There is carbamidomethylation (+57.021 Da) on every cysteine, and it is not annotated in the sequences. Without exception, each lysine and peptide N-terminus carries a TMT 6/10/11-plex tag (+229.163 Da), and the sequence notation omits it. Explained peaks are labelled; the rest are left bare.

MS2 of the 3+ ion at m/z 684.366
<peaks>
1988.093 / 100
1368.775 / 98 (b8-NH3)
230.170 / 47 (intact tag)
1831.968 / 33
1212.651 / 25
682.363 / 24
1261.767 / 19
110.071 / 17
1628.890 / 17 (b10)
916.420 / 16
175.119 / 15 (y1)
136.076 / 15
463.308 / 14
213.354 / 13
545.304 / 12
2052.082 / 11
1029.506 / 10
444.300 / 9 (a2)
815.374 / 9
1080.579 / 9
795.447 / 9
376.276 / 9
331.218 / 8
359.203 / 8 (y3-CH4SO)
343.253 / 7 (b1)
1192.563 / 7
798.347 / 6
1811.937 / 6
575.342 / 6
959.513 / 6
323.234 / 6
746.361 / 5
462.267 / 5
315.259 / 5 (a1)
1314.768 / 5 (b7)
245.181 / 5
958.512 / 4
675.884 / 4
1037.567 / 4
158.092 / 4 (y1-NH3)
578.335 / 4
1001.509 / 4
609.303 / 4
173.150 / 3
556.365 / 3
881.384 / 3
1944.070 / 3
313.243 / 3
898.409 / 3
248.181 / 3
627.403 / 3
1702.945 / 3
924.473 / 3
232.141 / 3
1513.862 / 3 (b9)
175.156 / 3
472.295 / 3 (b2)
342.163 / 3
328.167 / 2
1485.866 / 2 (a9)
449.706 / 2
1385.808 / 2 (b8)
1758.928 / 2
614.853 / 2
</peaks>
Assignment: LEEIKENAQDTM(ox)R [0.99]
Molecular formula: C80[13C]8H149N21[15N]2O30S | Matched intensity: 32% | Backbone bonds with an ion: 7 of 12 | Protein match: Torsin-1A-interacting protein 2 (TOR1AIP2, Q8NFQ8) | Protein positions: 196-208 | Species: Homo sapiens | Neutral mass: 2050.076 Da | Residues the ladder does not order: E3-N7, T11-M12

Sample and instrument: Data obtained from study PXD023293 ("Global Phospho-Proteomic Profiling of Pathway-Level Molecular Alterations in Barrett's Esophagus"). Source species: Homo sapiens. Conditions of this sample: material: esophageal biopsy; multiplexed: Barrett's esophagus, paired adjacent normal and non-Barrett's control biopsies. Digestion: trypsin. Instrument | Q Exactive HF-X. Multiply charged fragments may be listed at their singly charged m/z, since the data were charge-deconvoluted.